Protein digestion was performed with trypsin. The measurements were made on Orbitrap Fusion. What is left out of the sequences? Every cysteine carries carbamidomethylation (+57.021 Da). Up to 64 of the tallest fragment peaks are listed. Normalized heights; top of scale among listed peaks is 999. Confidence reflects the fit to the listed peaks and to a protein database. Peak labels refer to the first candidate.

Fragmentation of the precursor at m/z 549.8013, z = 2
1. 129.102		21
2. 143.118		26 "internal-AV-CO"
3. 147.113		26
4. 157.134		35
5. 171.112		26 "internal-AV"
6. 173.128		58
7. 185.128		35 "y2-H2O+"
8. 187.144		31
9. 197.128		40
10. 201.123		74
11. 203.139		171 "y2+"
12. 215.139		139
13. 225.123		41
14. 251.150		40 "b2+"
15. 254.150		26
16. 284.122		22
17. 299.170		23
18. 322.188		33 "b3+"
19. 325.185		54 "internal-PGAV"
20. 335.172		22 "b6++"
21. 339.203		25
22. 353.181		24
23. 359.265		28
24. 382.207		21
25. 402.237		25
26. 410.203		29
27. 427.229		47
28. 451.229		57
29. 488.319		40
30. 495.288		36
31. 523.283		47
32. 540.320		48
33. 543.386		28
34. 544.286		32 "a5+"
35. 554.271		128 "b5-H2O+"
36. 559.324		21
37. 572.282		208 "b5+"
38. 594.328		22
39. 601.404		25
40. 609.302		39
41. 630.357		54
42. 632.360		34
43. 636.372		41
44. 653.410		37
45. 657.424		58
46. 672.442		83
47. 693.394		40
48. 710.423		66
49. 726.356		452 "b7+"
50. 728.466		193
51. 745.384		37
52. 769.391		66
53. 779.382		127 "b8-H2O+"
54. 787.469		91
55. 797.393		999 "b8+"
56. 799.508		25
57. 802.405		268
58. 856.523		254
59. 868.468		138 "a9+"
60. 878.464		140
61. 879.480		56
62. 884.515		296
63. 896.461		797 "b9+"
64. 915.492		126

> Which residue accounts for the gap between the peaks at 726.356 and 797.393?
The difference is 71.037, which corresponds to alanine (A), residue mass 71.037.

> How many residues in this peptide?
The peptide is 11 residues long.

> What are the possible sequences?
HLASYPGAVIA
Match confidence: secure

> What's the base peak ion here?
The ion at m/z 797.393 is b8+, corresponding to the first 8 residues (HLASYPGA), charge 1+.

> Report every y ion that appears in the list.
y2.

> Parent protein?
Energy-dependent translational throttle protein EttA (ettA, A0A0V8RSY7), residues 203 to 213.